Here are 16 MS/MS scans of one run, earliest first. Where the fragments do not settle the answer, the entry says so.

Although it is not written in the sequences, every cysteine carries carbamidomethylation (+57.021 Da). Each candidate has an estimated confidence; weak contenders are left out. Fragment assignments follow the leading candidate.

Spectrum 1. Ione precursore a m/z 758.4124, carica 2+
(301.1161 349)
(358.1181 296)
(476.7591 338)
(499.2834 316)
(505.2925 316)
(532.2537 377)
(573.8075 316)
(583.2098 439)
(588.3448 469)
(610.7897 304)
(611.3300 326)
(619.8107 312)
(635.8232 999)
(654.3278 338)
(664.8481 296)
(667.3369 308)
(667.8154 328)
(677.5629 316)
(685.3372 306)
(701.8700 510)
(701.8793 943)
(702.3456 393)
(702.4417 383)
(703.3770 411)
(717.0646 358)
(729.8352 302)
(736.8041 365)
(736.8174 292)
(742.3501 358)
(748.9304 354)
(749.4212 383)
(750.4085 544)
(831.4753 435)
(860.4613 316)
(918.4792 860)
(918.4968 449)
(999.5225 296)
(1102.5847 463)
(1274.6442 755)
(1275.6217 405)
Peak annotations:
588.3448,y_5
701.8700,y_13++
999.5225,b_10
1102.5847,y_10
1274.6442,y_12
Match: IKGDASNEIATQIR, probability 0.90
Precursor mass error: +3.3 ppm

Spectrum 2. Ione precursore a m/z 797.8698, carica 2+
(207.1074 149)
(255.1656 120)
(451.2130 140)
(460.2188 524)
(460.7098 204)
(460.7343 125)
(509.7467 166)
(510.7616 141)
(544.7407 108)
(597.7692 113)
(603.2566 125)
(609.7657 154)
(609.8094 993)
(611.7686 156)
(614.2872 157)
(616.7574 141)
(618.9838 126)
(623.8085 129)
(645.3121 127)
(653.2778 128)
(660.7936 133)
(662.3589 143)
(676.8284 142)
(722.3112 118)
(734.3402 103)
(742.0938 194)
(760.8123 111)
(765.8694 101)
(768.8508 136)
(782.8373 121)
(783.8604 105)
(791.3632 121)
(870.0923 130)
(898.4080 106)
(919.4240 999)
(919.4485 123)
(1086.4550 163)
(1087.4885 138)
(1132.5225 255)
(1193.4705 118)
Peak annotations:
662.3589,y_6-H2O
765.8694,precursor-CH4SO++
1132.5225,y_10
Match: IM(ox)TTSSYDMTLTSK, probability 0.55

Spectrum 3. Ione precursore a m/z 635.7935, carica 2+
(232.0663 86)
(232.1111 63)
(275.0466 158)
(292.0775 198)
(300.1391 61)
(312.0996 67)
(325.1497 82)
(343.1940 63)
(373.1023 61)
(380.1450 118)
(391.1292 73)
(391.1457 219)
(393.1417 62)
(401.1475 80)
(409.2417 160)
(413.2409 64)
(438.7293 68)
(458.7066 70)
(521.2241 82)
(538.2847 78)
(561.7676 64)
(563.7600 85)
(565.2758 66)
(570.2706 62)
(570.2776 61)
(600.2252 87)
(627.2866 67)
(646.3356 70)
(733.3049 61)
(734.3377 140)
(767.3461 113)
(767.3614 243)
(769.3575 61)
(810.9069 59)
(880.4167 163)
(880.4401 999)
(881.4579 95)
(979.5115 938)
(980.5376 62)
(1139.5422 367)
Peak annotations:
292.0775,b_2
391.1457,b_3
409.2417,y_3
538.2847,y_4
561.7676,y_9-NH3++
570.2706,y_9++
627.2866,precursor-NH3++
733.3049,b_6
767.3614,y_6
880.4401,y_7
979.5115,y_8
1139.5422,y_9
Match: MCVLNDEYVK, probability 0.99
Precursor mass error: -0.7 ppm

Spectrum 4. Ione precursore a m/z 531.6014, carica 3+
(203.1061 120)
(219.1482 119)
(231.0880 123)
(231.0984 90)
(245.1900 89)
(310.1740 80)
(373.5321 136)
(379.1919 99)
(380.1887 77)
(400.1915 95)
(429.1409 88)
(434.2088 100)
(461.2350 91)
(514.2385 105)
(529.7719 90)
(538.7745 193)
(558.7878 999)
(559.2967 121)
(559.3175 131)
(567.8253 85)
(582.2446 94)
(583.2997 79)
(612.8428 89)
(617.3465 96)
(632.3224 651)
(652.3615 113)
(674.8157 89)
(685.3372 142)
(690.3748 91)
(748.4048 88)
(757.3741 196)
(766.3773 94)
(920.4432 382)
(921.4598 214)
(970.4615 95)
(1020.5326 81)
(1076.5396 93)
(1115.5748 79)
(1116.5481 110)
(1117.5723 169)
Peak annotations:
203.1061,a_2
231.0984,b_2
379.1919,y_7++
558.7878,y_10++
632.3224,y_11++
757.3741,y_7
920.4432,y_8
1116.5481,y_10
Match: TEVFPVYSHISGEK, probability 0.90
Precursor mass error: -3.7 ppm

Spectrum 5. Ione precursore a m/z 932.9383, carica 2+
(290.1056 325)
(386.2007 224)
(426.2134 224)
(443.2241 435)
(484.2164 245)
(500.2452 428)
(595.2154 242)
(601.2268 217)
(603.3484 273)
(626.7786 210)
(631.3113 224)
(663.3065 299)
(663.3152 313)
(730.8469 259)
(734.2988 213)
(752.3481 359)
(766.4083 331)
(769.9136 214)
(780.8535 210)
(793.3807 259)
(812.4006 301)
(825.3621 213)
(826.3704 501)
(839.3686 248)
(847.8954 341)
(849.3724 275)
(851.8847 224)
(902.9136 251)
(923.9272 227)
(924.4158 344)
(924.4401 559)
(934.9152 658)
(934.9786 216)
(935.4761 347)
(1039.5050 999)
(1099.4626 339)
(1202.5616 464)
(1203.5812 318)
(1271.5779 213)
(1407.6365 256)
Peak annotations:
386.2007,y_3-NH3
443.2241,b_5
500.2452,b_6
603.3484,y_5
663.3065,b_7
766.4083,y_6
826.3704,b_8
839.3686,y_15-NH3++
847.8954,y_15++
923.9272,precursor-H2O++
924.4158,precursor-NH3++
1039.5050,y_9
1099.4626,b_11
1202.5616,y_10
Match: VAGNTGYYGDTYSLEVR, probability 0.90
Precursor mass error: -1.0 ppm

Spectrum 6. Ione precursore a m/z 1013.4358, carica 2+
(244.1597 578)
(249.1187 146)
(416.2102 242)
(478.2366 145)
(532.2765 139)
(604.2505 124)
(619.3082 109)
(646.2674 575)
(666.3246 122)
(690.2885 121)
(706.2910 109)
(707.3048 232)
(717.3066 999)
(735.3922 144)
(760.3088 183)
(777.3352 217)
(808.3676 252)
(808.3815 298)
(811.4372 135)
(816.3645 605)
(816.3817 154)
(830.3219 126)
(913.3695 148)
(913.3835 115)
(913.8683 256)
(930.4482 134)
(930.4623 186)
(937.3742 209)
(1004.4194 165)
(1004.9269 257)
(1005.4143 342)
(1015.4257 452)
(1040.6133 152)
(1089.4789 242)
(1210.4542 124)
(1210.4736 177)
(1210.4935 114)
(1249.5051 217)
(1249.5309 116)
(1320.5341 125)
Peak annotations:
416.2102,y_4
646.2674,y_6
706.2910,b_6
717.3066,y_7
760.3088,b_7-NH3
777.3352,b_7
816.3817,y_8
913.3695,y_16++
913.8683,y_16++ 13C
937.3742,b_8
1004.4194,precursor-H2O++
1004.9269,precursor-NH3++
1089.4789,y_10
1210.4935,b_10
1249.5309,y_11
1320.5341,y_12
Match: ISFEDNACCIVADDGDPK, probability 0.90
Precursor mass error: +5.7 ppm

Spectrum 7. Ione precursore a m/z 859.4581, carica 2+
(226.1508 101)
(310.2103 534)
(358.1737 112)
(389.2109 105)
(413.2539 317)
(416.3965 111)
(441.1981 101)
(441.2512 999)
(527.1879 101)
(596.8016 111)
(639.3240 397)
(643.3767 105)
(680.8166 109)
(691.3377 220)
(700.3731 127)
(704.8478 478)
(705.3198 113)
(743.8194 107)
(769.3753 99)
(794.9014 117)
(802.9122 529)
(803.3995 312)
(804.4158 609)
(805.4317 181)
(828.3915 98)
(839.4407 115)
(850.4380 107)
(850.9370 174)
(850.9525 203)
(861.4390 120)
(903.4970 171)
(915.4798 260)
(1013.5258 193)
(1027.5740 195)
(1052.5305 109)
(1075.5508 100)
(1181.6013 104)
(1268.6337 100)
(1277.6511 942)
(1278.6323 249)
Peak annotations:
310.2103,b_3
389.2109,y_3
441.2512,b_4
639.3240,y_11++
691.3377,y_6
704.8478,y_12++
802.9122,y_14++
804.4158,y_7
850.4380,precursor-H2O++
850.9370,precursor-NH3++
903.4970,y_8
1027.5740,b_9
1277.6511,y_11
Match: IPVMPNYVISQSNQK, probability 0.99
Precursor mass error: +8.6 ppm

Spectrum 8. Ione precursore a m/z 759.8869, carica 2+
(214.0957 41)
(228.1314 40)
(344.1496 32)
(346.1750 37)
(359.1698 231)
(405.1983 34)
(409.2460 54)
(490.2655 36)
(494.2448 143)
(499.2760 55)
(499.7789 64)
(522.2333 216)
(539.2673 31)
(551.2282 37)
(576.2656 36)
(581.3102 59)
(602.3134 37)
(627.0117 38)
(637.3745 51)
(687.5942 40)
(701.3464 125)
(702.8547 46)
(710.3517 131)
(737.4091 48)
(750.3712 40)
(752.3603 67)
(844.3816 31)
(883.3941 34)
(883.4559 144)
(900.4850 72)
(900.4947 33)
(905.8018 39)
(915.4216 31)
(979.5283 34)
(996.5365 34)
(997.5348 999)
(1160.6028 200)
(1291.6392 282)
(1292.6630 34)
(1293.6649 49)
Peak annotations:
228.1314,b_2
359.1698,b_3
409.2460,y_3
490.2655,y_8-H2O++
494.2448,a_4
499.2760,y_8++
499.7789,y_8++ 13C
522.2333,b_4
701.3464,y_11-H2O++
710.3517,y_11++
737.4091,y_6
752.3603,internal PYTNLY
883.3941,b_7
883.4559,y_7-NH3
900.4850,y_7
979.5283,y_8-H2O
997.5348,y_8
1160.6028,y_9
1291.6392,y_10
Match: VQMYPYTNLYVK, probability 0.99
Precursor mass error: +0.3 ppm

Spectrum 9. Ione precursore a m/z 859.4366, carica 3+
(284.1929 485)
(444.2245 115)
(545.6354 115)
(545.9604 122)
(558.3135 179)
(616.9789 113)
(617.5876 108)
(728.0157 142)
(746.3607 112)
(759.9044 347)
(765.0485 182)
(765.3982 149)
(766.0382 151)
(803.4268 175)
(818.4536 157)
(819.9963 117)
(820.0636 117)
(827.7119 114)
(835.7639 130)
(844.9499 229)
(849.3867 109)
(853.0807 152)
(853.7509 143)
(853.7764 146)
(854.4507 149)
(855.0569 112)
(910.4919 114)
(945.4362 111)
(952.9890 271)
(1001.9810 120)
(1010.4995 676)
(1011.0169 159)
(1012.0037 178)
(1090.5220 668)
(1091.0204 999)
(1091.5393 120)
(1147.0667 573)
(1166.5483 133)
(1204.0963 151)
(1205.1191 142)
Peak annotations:
284.1929,b_3
759.9044,y_13++
765.0485,y_20+++
835.7639,y_22+++
844.9499,y_15++
853.7509,precursor-NH3+++
945.4362,b_9
952.9890,y_17++
1001.9810,y_18-NH3++
1010.4995,y_18++
1090.5220,y_19++
1091.0204,y_19++ 13C
1147.0667,y_20++
Match: AVIICDSEGLPIQSSFKGEQIER, probability 0.90
Precursor mass error: -2.8 ppm

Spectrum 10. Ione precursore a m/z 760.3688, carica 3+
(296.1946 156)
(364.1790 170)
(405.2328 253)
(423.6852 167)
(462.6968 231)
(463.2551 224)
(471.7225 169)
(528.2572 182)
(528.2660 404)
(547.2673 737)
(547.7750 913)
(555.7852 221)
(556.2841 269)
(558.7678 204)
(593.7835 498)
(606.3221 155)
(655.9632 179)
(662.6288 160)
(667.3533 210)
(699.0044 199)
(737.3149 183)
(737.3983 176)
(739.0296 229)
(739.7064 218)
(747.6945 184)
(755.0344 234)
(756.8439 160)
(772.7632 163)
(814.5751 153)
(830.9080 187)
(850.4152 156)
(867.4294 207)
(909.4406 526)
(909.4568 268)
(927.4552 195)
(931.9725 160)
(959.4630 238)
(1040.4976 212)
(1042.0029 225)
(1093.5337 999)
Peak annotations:
528.2660,b_9++
547.2673,y_9++
593.7835,b_10++
739.0296,precursor-CH4SO+++
850.4152,y_7-NH3
867.4294,y_7
1093.5337,y_9
Match: HTKDELIAM(ox)MPEYDAMIVR, probability 0.55

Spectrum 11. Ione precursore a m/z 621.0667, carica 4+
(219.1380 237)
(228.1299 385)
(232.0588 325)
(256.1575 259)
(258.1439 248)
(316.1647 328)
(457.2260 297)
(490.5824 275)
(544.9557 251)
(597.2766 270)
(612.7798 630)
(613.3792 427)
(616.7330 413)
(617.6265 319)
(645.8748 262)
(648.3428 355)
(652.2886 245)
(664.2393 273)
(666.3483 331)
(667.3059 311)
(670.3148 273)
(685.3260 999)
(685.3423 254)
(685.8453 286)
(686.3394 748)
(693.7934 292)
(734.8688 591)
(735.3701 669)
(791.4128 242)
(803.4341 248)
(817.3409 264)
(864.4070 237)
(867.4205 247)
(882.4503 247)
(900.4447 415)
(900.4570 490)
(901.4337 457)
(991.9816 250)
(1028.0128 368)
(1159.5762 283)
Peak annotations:
258.1439,y_2-H2O
316.1647,b_3
457.2260,y_11+++
613.3792,b_6
667.3059,y_5
685.3260,y_11++
734.8688,y_12++
735.3701,y_12++ 13C
791.4128,y_13++
882.4503,b_9-H2O
900.4447,b_9
901.4337,y_7
1159.5762,b_21-NH3++
Match: MIALAIDDGIVPDQKPHYPMEK, probability 0.90
Precursor mass error: -2.7 ppm

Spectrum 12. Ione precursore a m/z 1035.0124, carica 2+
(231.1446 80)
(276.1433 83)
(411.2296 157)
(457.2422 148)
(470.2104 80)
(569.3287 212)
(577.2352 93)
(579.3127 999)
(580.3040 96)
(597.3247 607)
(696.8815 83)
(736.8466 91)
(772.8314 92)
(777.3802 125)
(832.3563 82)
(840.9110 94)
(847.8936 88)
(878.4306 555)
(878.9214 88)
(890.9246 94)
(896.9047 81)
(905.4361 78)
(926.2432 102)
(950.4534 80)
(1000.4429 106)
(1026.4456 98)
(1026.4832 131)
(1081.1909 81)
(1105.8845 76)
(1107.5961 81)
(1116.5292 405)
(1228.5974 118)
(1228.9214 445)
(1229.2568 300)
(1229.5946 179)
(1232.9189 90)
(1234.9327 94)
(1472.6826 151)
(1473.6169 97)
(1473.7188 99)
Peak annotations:
411.2296,b_4
569.3287,a_6
579.3127,b_6-H2O
597.3247,b_6
736.8466,y_14++
777.3802,y_15-H2O++
878.4306,y_17++
1026.4832,precursor-NH3++
1116.5292,y_10
1472.6826,y_14
Match: EALPSVPGMAPGEEISDLEK, probability 0.60

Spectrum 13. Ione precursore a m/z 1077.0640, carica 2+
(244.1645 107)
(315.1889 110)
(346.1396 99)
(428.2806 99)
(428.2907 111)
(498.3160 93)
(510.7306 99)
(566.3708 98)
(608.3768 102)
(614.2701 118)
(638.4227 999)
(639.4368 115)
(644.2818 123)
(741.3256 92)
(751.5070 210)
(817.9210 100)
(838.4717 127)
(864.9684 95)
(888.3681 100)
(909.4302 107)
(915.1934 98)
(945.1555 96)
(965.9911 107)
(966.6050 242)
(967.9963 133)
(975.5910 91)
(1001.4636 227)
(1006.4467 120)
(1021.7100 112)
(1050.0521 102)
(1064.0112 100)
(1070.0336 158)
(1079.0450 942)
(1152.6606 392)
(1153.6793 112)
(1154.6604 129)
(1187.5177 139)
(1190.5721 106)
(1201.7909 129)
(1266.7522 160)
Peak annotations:
244.1645,y_2
428.2907,y_4
638.4227,y_6
751.5070,y_7
888.3681,b_7
966.6050,y_9
1001.4636,b_8
1152.6606,y_11
1187.5177,b_10
Match: VYYEGEFIGESQIPLIAPK, probability 0.90
Precursor mass error: +2.0 ppm

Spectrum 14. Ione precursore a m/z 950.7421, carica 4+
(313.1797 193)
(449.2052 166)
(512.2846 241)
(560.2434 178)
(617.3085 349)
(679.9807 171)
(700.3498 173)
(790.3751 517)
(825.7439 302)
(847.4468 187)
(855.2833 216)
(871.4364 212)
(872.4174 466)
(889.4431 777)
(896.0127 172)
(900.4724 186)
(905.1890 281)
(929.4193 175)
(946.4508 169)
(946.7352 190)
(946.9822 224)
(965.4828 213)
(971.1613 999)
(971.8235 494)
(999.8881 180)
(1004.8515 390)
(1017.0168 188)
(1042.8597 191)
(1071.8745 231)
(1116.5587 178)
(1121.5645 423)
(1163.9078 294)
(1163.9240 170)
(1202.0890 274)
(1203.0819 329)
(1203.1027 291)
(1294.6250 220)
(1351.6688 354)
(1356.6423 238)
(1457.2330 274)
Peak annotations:
449.2052,internal FSDV
512.2846,y_4
790.3751,b_7
847.4468,y_15++
871.4364,b_8-H2O
872.4174,b_8-NH3
889.4431,b_8
971.1613,y_27+++
1116.5587,y_20++
1202.0890,y_22++
1294.6250,y_24++
Match: LAQQFSDVPIINAGNGSQEHPTQGLLDCLAIHDLK, probability 0.60

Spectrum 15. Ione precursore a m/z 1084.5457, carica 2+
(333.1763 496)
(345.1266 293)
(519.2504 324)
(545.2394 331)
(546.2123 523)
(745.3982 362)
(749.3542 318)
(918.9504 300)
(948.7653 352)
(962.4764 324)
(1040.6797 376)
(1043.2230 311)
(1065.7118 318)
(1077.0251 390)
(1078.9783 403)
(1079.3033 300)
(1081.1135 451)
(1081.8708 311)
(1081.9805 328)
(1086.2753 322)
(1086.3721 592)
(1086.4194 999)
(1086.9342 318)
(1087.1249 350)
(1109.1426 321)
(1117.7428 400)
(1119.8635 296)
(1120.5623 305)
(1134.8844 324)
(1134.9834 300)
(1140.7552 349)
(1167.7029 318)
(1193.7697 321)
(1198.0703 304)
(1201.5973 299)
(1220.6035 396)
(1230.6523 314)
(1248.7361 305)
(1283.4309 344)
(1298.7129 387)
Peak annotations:
333.1763,y_3
519.2504,y_5
546.2123,b_5
745.3982,y_7
Match: NTENSPIDPVDQILIDAADK, probability 0.60

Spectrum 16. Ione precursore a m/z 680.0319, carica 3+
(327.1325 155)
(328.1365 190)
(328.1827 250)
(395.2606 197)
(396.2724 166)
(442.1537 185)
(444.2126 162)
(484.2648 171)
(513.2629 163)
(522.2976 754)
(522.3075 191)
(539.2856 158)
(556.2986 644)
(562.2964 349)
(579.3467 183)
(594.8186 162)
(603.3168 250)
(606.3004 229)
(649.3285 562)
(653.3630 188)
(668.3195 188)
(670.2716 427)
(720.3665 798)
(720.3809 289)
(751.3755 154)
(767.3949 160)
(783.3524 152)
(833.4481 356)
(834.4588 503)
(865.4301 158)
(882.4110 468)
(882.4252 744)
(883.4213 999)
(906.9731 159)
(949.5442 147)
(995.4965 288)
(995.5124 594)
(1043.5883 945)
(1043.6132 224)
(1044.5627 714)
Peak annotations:
327.1325,internal DPN
328.1827,b_3
442.1537,internal DPND
522.2976,y_10++
556.2986,b_5
562.2964,y_5
649.3285,y_6
720.3665,y_7
767.3949,b_7
833.4481,y_8
882.4252,b_8
995.4965,b_9
1043.5883,y_10
Match: VIDIDPNDIPLIASGATWK, probability 0.99
Precursor mass error: -2.2 ppm

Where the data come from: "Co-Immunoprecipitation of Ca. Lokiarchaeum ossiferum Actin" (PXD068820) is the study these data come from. The biological material was derived from Candidatus Lokiarchaeum ossiferum. The sample: material: formaldehyde-crosslinked cell lysate; treatment: anti-Lokiactin antibody pull-down; extract: immunoprecipitation, on-bead digest. The sample was digested using trypsin. The spectra were recorded on timsTOF HT.